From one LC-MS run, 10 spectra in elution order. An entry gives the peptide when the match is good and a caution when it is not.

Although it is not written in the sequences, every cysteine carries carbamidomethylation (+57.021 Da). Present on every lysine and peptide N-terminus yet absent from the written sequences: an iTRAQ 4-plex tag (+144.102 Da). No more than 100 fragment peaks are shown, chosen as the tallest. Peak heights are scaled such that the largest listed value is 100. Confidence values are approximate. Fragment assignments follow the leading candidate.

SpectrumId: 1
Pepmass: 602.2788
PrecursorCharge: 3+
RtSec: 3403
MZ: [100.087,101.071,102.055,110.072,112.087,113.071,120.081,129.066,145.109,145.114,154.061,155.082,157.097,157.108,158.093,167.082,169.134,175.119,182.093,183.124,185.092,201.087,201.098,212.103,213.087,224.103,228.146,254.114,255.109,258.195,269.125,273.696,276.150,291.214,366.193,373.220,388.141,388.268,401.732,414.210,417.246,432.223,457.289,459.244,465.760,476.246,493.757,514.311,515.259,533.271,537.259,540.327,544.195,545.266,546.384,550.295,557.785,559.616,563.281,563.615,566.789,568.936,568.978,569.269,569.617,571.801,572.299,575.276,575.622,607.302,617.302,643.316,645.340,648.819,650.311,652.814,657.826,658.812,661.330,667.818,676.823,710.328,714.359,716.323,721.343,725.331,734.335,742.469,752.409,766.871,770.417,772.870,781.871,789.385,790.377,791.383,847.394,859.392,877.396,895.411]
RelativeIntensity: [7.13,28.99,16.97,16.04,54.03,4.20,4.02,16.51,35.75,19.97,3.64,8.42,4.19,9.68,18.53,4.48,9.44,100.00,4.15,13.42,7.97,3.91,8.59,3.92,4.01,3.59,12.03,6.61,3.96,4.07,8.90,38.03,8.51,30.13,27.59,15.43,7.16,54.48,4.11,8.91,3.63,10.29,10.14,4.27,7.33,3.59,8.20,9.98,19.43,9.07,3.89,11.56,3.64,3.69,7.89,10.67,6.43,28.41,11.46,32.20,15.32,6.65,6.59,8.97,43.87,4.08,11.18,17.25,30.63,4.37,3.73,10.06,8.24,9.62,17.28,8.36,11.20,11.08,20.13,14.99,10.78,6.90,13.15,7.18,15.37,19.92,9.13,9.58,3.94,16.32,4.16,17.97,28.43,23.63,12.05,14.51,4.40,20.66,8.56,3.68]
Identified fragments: {"y1": 175.119, "y4": 476.246, "y5": 563.281, "y6": 650.311, "y7": 721.343, "b1": 258.195, "b2": 373.220, "b4": 575.276, "b5^2+": 366.193, "b7^2+": 459.244, "y1-H2O": 157.108, "y1-NH3": 158.093, "y5-H2O": 545.266, "y8-H3PO4": 790.377, "y9-H3PO4": 877.396, "y11-H3PO4^2+": 566.789, "y13-H3PO4^2+": 667.818, "y14-H3PO4^2+": 725.331, "b5-NH3": 714.359, "b8-H3PO4^2+": 493.757, "b14-H3PO4^2+": 766.871, "parent-H3PO4^3+": 569.617, "imm. E": 102.055, "imm. R-NH3": 112.087, "cleaved tag": 145.109}
Ranked matches: {"LDSDRVSS(ph)ASSTAER": "98%"}

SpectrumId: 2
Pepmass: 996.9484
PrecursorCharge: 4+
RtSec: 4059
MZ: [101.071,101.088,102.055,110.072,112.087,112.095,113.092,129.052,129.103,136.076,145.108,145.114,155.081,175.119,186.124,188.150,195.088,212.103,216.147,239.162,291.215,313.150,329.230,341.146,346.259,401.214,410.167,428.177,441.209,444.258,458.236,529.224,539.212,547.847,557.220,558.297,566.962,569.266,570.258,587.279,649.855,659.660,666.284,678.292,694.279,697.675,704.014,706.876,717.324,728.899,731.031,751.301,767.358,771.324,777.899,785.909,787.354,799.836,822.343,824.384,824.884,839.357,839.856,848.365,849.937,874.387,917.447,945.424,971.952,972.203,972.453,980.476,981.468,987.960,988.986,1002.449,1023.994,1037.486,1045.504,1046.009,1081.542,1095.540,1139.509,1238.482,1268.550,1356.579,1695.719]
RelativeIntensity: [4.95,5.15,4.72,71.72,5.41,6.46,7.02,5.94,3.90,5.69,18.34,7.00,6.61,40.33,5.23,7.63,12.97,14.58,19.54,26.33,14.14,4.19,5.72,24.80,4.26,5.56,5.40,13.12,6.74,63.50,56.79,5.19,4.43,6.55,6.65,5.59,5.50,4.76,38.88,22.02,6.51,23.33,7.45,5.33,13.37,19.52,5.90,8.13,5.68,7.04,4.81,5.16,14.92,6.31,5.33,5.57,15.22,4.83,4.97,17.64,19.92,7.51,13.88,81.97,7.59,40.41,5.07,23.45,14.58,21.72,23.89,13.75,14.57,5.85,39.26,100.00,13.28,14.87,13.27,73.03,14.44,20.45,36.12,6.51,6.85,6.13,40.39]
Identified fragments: {"y1": 175.119, "y6": 787.354, "y7": 874.387, "y10": 1268.550, "b5": 848.365, "b7": 1002.449, "y13-H3PO4^2+": 785.909, "y16-NH3^2+": 1037.486, "parent-H3PO4^4+": 972.453, "imm. Q": 101.071, "imm. E": 102.055, "imm. H": 110.072, "imm. R-NH3": 112.087, "imm. Y": 136.076, "cleaved tag": 145.108}
Ranked matches: {"WMEQEGPEYWERET(ph)QIAKGHEQSFQGS(ph)LR": "25%", "WMEQEGPEY(ph)WERETQIAKGHEQSFQGS(ph)LR": "20%"}
Positional isomers that this scan does not fully resolve.

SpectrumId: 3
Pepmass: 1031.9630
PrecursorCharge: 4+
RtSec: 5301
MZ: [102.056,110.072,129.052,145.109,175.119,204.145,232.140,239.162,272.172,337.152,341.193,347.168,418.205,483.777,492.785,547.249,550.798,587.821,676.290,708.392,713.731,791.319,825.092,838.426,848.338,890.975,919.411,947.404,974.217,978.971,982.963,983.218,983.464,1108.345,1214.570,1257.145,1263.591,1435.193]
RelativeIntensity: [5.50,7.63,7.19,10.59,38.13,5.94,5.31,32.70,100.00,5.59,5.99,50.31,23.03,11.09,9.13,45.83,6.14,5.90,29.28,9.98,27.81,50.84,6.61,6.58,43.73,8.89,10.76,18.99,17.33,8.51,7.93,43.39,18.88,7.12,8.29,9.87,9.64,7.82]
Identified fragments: {"y1": 175.119, "y2": 272.172, "b1": 232.140, "b2": 347.168, "b3": 418.205, "b4": 547.249, "b5": 676.290, "b6": 791.319, "b7": 848.338, "b8": 947.404, "y3-H3PO4": 341.193, "y8-H3PO4^2+": 483.777, "a1": 204.145, "a8": 919.411, "imm. E": 102.056, "cleaved tag": 145.109}
Ranked matches: {"SDAEEDGVTGS(ph)QDEEDSKPKAEEDEILNRS(ph)PR": "40%", "SDAEEDGVTGSQDEEDS(ph)KPKAEEDEILNRS(ph)PR": "35%", "SDAEEDGVT(ph)GSQDEEDSKPKAEEDEILNRS(ph)PR": "15%"}
Positional isomers that this scan does not fully resolve.

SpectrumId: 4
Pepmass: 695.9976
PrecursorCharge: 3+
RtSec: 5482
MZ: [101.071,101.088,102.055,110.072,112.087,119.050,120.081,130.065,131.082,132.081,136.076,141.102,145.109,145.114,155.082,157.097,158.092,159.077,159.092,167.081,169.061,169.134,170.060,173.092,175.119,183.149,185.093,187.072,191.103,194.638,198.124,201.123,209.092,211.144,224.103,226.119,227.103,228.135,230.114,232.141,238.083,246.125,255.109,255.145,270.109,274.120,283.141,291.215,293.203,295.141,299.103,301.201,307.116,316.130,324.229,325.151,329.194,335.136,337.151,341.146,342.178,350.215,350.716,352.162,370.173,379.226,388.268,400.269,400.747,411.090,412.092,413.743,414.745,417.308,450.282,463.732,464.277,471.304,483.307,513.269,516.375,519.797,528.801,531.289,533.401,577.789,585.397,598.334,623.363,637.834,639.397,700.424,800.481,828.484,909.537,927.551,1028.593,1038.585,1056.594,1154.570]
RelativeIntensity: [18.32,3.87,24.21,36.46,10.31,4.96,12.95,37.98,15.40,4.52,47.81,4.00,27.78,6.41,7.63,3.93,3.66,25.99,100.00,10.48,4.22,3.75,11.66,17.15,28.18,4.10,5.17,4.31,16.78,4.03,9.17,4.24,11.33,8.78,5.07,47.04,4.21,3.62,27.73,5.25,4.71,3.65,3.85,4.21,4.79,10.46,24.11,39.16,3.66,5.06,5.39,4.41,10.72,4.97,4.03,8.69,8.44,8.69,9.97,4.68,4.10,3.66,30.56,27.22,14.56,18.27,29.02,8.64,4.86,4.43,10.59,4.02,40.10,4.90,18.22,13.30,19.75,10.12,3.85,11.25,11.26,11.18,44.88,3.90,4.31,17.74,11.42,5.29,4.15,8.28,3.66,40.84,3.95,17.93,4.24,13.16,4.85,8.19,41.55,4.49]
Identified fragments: no assignments
Ranked matches: not identified

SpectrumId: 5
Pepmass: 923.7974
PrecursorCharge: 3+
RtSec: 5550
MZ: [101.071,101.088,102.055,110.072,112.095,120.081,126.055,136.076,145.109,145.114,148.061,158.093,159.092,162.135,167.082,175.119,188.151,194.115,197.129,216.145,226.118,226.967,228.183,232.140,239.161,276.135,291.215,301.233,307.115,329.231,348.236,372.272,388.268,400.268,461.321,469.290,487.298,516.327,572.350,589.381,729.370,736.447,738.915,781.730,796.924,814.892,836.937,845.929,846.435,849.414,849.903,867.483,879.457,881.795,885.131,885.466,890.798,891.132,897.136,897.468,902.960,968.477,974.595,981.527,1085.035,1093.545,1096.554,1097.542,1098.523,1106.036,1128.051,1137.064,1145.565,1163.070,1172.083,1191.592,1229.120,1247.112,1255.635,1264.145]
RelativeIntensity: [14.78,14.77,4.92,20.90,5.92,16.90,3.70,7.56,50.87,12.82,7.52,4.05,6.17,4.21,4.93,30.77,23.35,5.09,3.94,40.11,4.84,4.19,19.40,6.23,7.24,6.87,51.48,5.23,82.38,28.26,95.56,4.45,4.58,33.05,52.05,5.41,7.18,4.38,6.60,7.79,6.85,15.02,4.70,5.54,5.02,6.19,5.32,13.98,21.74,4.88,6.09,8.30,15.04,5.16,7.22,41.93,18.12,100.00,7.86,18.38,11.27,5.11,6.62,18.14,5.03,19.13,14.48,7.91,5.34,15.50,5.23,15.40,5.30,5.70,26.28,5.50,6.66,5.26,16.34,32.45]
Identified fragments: {"y1": 291.215, "y2": 348.236, "y3": 461.321, "y4": 589.381, "y5": 736.447, "y6": 867.483, "y7": 981.527, "y8": 1096.554, "y13^2+": 814.892, "y16^2+": 1098.523, "b1": 216.145, "b2": 329.231, "b3": 400.268, "b4": 487.298, "b7": 974.595, "y4-NH3": 572.350, "y14-H3PO4^2+": 849.414, "y19-H3PO4^2+": 1172.083, "b4-H2O": 469.290, "b14-H3PO4^2+": 845.929, "b15-H3PO4^2+": 902.960, "b16-H3PO4^2+": 968.477, "b18-H3PO4^2+": 1106.036, "a1": 188.151, "a2": 301.233, "a3": 372.272, "parent-H3PO4^3+": 891.132, "int. FQ": 276.135, "imm. Q": 101.071, "imm. F": 120.081, "cleaved tag": 145.109, "b14-H3PO4^2+ M+1": 846.435}
Ranked matches: {"ALASSKQS(ph)SSSRDDNMFQIGK": "55%", "ALASS(ph)KQSSSSRDDNMFQIGK": "10%", "ALASSKQSS(ph)SSRDDNMFQIGK": "10%", "ALASSKQSSS(ph)SRDDNMFQIGK": "10%"}
Positional isomers that this scan does not fully resolve.

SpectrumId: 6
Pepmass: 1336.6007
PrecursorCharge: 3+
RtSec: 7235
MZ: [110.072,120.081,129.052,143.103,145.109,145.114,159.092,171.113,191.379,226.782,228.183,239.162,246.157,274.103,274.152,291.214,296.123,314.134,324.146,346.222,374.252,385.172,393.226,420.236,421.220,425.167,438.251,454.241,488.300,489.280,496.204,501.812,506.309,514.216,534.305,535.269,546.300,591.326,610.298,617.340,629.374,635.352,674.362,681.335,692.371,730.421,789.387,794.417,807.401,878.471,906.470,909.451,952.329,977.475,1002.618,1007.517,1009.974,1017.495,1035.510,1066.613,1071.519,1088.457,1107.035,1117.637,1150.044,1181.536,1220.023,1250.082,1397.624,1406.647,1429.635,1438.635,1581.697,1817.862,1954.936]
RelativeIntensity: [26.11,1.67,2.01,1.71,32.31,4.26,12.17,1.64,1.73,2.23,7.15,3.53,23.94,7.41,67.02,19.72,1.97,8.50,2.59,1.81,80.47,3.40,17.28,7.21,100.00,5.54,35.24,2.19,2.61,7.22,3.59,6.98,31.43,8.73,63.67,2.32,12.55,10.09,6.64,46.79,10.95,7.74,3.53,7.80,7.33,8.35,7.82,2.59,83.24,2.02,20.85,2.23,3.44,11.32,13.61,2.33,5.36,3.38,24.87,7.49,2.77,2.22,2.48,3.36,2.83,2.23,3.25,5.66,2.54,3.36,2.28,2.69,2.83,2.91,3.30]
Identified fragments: {"y1": 291.214, "y2": 438.251, "y4": 610.298, "y5": 681.335, "y6": 794.417, "y7": 1066.613, "y8^2+": 591.326, "b1": 274.152, "b2": 421.220, "b3": 534.305, "b4": 635.352, "b5": 692.371, "b6": 807.401, "b7": 906.470, "b8": 1035.510, "y2-CH4SO": 374.252, "y2-H2O": 420.236, "y3-CH4SO": 489.280, "y3-H2O": 535.269, "y4-CH4SO": 546.300, "y6-CH4SO": 730.421, "y7-CH4SO": 1002.618, "y8-CH4SO": 1117.637, "y18-H3PO4^2+": 1181.536, "b4-H2O": 617.340, "b5-H2O": 674.362, "b6-H2O": 789.387, "b8-H2O": 1017.495, "a1": 246.157, "a2": 393.226, "a3": 506.309, "a7": 878.471, "a8": 1007.517, "int. TGD": 274.103, "int. PTD-H2O": 296.123, "int. PTD": 314.134, "int. WH": 324.146, "int. PTDA": 385.172, "int. PTDAE": 514.216, "imm. H": 110.072, "imm. F": 120.081, "imm. W": 159.092, "cleaved tag": 145.109}
Ranked matches: {"EFITGDVEPTDAESAWHS(ph)ENEEEDKLAGDM(ox)K": "45%", "EFITGDVEPTDAES(ph)AWHSENEEEDKLAGDM(ox)K": "35%", "EFITGDVEPT(ph)DAESAWHSENEEEDKLAGDM(ox)K": "20%"}
Positional isomers that this scan does not fully resolve.

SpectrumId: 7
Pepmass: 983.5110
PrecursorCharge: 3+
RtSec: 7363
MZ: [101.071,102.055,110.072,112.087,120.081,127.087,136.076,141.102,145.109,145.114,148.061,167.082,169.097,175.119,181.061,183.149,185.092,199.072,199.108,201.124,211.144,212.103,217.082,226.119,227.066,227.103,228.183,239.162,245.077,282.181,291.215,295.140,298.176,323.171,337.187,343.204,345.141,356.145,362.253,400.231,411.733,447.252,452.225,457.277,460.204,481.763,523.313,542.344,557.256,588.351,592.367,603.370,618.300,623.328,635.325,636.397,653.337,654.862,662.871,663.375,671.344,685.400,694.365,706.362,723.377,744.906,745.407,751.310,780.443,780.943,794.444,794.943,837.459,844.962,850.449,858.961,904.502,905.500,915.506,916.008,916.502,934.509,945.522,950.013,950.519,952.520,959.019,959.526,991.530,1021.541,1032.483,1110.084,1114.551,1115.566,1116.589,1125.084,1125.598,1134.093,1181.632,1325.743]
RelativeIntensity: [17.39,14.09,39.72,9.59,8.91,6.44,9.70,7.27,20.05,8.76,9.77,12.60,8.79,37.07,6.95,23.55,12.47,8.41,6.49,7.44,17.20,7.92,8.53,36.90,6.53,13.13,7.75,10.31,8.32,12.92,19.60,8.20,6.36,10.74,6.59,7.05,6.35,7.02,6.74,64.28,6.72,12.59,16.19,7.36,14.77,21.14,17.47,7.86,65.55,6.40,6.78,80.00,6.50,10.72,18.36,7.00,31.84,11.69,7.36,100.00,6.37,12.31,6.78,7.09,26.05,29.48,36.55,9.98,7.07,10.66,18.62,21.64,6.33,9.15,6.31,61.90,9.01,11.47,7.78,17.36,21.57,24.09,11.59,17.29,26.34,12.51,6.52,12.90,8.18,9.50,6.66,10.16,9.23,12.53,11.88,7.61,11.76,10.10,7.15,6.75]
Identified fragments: {"y1": 175.119, "y3": 400.231, "y6": 751.310, "y9": 1032.483, "b3": 603.370, "b6^2+": 457.277, "b10": 1325.743, "b10^2+": 663.375, "b11^2+": 744.906, "b12^2+": 794.444, "b13^2+": 858.961, "b14^2+": 915.506, "b15^2+": 959.019, "y6-H3PO4": 653.337, "y8-H3PO4": 837.459, "y9-H3PO4": 934.509, "y10-H3PO4": 1021.541, "b10-NH3^2+": 654.862, "b13-NH3^2+": 850.449, "b15-H2O^2+": 950.013, "int. PLA": 282.181, "int. PSL": 298.176, "imm. Q": 101.071, "imm. E": 102.055, "imm. R-NH3": 112.087, "imm. Y": 136.076, "cleaved tag": 145.109, "b11^2+ M+1": 745.407, "b12^2+ M+1": 794.943, "b15-H2O^2+ M+1": 950.519, "b15^2+ M+1": 959.526}
Ranked matches: {"KADGPRPSLDYVELSPLAPSS(ph)PQR": "90%", "KADGPRPSLDYVELSPLAPS(ph)SPQR": "5%"}
Positional isomers that this scan does not fully resolve.

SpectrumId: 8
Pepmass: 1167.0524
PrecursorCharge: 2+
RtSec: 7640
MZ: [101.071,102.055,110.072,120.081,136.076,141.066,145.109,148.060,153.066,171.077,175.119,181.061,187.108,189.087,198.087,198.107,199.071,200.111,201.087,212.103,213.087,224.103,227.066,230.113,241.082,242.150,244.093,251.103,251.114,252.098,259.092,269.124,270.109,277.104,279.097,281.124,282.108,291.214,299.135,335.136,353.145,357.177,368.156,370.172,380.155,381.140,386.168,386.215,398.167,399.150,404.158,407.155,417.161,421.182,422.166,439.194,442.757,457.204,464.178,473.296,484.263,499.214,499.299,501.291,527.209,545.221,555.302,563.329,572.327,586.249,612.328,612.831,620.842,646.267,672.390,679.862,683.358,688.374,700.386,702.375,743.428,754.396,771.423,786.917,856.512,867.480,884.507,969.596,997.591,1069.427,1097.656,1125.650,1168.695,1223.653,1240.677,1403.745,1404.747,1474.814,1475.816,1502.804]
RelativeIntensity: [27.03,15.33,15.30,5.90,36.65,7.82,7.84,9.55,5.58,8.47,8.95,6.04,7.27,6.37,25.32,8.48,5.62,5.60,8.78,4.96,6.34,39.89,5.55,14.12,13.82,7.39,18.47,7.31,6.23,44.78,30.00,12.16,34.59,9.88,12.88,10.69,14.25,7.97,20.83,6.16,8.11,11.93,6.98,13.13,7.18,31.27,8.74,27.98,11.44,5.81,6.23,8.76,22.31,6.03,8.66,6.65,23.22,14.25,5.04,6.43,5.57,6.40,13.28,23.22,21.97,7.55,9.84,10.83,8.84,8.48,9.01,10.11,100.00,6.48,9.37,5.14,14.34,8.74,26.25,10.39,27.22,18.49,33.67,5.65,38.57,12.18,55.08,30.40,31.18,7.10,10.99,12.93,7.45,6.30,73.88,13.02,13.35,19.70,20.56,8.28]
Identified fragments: {"y1": 148.060, "y2": 277.104, "b3": 501.291, "b4": 572.327, "b5": 700.386, "b6": 771.423, "b7": 884.507, "b8": 997.591, "b9": 1125.650, "b9^2+": 563.329, "b10": 1240.677, "b10^2+": 620.842, "b11": 1403.745, "b11^2+": 702.375, "b12": 1502.804, "y2-H2O": 259.092, "y4-H3PO4": 417.161, "y5-H3PO4": 545.221, "y6-H3PO4": 646.267, "b3-NH3": 484.263, "b4-NH3": 555.302, "b5-NH3": 683.358, "b6-NH3": 754.396, "b7-NH3": 867.480, "b10-NH3": 1223.653, "b10-NH3^2+": 612.328, "b13-NH3^2+": 786.917, "a3": 473.296, "a5": 672.390, "a6": 743.428, "a7": 856.512, "a8": 969.596, "a9": 1097.656, "a12": 1474.814, "int. LQD": 357.177, "int. QDY": 407.155, "imm. Q": 101.071, "imm. E": 102.055, "imm. Y": 136.076, "cleaved tag": 145.109, "b10-NH3^2+ M+1": 612.831, "b11 M+1": 1404.747, "a12 M+1": 1475.816}
Ranked matches: {"RAEAQALLQDYVSTQS(ph)AEE": "65%", "RAEAQALLQDYVST(ph)QSAEE": "15%", "RAEAQALLQDYVS(ph)TQSAEE": "10%"}
Positional isomers that this scan does not fully resolve.

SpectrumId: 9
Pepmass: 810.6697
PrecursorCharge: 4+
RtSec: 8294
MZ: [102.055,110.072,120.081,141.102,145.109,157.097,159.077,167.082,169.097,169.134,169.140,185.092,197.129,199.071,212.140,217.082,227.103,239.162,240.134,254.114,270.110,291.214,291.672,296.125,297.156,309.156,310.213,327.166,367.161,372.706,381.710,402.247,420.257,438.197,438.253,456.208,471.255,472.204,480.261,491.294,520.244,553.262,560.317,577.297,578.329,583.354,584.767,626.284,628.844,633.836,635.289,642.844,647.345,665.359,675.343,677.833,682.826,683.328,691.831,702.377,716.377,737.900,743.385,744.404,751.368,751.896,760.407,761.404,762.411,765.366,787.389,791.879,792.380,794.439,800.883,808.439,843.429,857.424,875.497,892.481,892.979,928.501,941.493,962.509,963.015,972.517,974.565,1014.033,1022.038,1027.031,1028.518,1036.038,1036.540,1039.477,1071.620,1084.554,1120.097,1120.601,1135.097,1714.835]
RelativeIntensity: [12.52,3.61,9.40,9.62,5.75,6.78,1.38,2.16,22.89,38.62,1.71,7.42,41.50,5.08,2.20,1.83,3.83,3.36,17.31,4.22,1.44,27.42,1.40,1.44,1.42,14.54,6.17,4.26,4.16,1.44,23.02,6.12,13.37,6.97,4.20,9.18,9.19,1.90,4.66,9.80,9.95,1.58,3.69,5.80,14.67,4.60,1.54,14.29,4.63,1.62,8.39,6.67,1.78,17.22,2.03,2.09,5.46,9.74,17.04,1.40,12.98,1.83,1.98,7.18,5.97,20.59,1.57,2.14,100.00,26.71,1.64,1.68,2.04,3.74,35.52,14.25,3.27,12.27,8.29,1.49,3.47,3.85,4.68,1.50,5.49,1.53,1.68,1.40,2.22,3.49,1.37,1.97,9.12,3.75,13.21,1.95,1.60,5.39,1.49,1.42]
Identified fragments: {"y1": 291.214, "y2": 420.257, "y3": 491.294, "y4": 578.329, "y5": 665.359, "y6": 762.411, "y6^2+": 381.710, "y7": 875.497, "y7^2+": 438.253, "y8": 974.565, "y9": 1071.620, "b8": 1039.477, "b8^2+": 520.244, "b9^2+": 584.767, "b10^2+": 635.289, "b11^2+": 691.831, "b12^2+": 765.366, "b13^2+": 800.883, "b14^2+": 857.424, "y2-H2O": 402.247, "y4-H2O": 560.317, "y5-H2O": 647.345, "y6-H2O": 744.404, "y6-H2O^2+": 372.706, "b4-H2O": 583.354, "b8-H3PO4^2+": 471.255, "b10-H2O^2+": 626.284, "b11-H3PO4^2+": 642.844, "b11-H2O^2+": 682.826, "b12-H3PO4^2+": 716.377, "b13-H3PO4^2+": 751.896, "b13-H2O^2+": 791.879, "b14-H3PO4^2+": 808.439, "b16-H3PO4^2+": 892.481, "b19-H3PO4^2+": 1036.038, "b20-H3PO4^2+": 1084.554, "int. PA-CO": 141.102, "int. PS-CO": 157.097, "int. AS": 159.077, "int. PS-H2O": 167.082, "int. PA": 169.097, "int. PV-CO": 169.134, "int. PS": 185.092, "int. PV": 197.129, "int. SE-H2O": 199.071, "int. SE": 217.082, "int. EP": 227.103, "int. PAA": 240.134, "int. PVI": 310.213, "int. PAAS": 327.166, "int. PAASE": 456.208, "int. PSSAE": 472.204, "int. PAASEP": 553.262, "imm. E": 102.055, "imm. F": 120.081, "cleaved tag": 145.109, "b13-H2O^2+ M+1": 792.380}
Ranked matches: {"RRGSGS(ph)VDETLFALPAASEPVIPSSAEK": "60%", "RRGS(ph)GSVDETLFALPAASEPVIPSSAEK": "35%"}
Positional isomers that this scan does not fully resolve.

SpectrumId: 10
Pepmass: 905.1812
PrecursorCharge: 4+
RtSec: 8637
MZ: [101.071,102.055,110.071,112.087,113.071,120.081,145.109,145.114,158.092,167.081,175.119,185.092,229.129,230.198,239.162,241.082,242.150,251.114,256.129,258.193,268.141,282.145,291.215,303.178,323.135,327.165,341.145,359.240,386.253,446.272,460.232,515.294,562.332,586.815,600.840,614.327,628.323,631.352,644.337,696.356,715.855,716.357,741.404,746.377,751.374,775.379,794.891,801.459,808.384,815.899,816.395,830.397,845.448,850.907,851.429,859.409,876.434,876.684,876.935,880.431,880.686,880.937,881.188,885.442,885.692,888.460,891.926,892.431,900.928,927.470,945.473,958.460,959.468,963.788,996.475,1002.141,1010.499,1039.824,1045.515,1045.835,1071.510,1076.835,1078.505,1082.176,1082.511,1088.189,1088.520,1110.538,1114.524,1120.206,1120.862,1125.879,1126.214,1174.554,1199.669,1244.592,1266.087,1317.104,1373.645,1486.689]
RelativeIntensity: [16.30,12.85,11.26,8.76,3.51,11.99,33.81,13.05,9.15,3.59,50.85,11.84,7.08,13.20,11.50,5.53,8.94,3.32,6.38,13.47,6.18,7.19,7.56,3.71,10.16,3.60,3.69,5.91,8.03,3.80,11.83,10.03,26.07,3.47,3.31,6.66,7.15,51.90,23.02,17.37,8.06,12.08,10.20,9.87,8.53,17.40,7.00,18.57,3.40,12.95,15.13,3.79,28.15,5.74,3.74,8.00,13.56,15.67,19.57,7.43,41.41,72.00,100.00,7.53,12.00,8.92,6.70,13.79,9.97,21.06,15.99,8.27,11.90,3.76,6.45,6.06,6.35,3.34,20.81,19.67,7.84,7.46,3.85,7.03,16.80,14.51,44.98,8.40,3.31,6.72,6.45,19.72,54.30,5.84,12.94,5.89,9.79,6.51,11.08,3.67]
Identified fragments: {"y1": 175.119, "y3": 359.240, "y4": 446.272, "y6": 631.352, "y7": 746.377, "y8": 845.448, "y10": 1088.520, "y12^2+": 696.356, "b1": 258.193, "b2": 386.253, "b3": 515.294, "b4": 644.337, "b5": 775.379, "b6": 888.460, "b8^2+": 586.815, "b10^2+": 715.855, "b11^2+": 751.374, "b12^2+": 815.899, "b13^2+": 859.409, "y1-NH3": 158.092, "y2-NH3": 229.129, "y6-NH3": 614.327, "y10-NH3": 1071.510, "y14-H3PO4^2+": 794.891, "y15-H3PO4^2+": 851.429, "y17-H3PO4^2+": 945.473, "y19-H3PO4^2+": 1045.515, "y21-H3PO4^2+": 1174.554, "b13-NH3^2+": 850.907, "a1": 230.198, "parent-H3PO4^4+": 880.686, "parent-NH3^4+": 900.928, "imm. Q": 101.071, "imm. E": 102.055, "imm. R-NH3": 112.087, "imm. F": 120.081, "cleaved tag": 145.109, "b10^2+ M+1": 716.357, "b12^2+ M+1": 816.395, "parent-H3PO4^4+ M+1": 880.937, "parent-H3PO4^4+ M+2": 881.188}
Ranked matches: {"LQEEMLQREEAESTLQS(ph)FRQDVDNASLAR": "90%", "LQEEMLQREEAEST(ph)LQSFRQDVDNASLAR": "5%"}
Positional isomers that this scan does not fully resolve.

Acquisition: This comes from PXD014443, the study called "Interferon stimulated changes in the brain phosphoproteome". The biological material was derived from Mus musculus. Sample details: material: primary astrocytes; extract: singly phosphorylated peptides; fraction: 2. The protease here was trypsin. Tandem mass spectra were obtained on Q Exactive.